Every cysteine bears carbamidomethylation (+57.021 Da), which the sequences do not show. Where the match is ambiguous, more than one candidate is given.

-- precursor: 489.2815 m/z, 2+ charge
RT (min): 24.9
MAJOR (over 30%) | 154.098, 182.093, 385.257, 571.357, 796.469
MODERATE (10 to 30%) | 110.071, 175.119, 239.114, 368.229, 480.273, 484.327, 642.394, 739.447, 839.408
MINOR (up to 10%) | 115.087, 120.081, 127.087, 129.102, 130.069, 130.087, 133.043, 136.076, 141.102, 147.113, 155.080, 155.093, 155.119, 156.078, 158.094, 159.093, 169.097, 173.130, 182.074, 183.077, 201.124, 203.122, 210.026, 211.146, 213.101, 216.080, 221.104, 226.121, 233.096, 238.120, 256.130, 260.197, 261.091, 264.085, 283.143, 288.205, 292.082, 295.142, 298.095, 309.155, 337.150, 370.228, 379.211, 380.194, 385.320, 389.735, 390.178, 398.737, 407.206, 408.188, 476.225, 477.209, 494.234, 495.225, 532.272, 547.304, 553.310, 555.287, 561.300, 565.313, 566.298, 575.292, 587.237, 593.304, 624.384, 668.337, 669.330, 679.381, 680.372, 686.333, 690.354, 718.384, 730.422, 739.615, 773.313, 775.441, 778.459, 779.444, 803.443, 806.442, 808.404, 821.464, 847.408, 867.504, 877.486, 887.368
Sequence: unidentified

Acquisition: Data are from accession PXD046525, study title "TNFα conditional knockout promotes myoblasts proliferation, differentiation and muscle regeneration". Species of origin: Mus musculus. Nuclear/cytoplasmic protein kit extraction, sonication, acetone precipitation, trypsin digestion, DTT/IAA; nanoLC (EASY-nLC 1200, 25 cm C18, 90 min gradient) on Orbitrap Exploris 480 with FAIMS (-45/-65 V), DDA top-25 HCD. Sample conditions: material: primary myoblasts; genotype: floxed control (Tnf flox); time: 2 days differentiation; extract: cytoplasmic protein fraction. Proteolysis was carried out with trypsin. Spectra were acquired by HCD fragmentation; the instrument was Orbitrap Exploris 480.